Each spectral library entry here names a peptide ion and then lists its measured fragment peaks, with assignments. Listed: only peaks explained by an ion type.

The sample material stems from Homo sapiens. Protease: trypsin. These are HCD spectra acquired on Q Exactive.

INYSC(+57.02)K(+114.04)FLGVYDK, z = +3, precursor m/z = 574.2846
[120.081, 999] (imm F)
[129.103, 695] (y1-H2O)
[130.087, 426] (y1-NH3)
[133.043, 113] (imm C(cam))
[136.076, 785] (imm Y)
[147.113, 628] (y1)
[200.139, 99] (a2)
[211.108, 135] (b2-NH3)
[228.135, 376] (b2)
[262.140, 518] (y2)
[425.204, 372] (y3)
[503.300, 80] (int. K(+114.04)FL)
[581.295, 524] (y5)
[694.378, 192] (y6)
[841.445, 137] (y7)
Match confidence: very strong

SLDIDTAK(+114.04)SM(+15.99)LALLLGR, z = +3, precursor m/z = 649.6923
[112.087, 24] (imm R-NH3)
[143.118, 83] (int. LG-CO)
[157.134, 35] (int. LA-CO)
[158.093, 35] (y1-NH3)
[171.113, 42] (int. LG)
[173.129, 999] (a2)
[175.119, 176] (y1)
[183.113, 28] (b2-H2O)
[185.129, 28] (int. LA)
[199.072, 24] (int. DT-H2O)
[199.181, 34] (int. LL-CO)
[201.124, 513] (b2)
[217.082, 47] (int. DT)
[227.176, 39] (int. LL)
[229.119, 107] (int. LD)
[232.141, 195] (y2)
[298.140, 27] (b3-H2O)
[314.183, 25] (int. AK(+114.04))
[316.151, 370] (b3)
[344.145, 50] (int. DID)
[345.225, 174] (y3)
[415.231, 38] (int. TAK(+114.04))
[445.195, 26] (int. DIDT)
[458.310, 208] (y4)
[571.394, 239] (y5)
[642.431, 183] (y6)
[755.517, 108] (y7)
[838.553, 32] (y8-CH4SO)
[902.553, 29] (y8)
[925.586, 128] (y9-CH4SO)
[989.584, 110] (y9)
[1167.723, 24] (y10-CH4SO)
Match confidence: very strong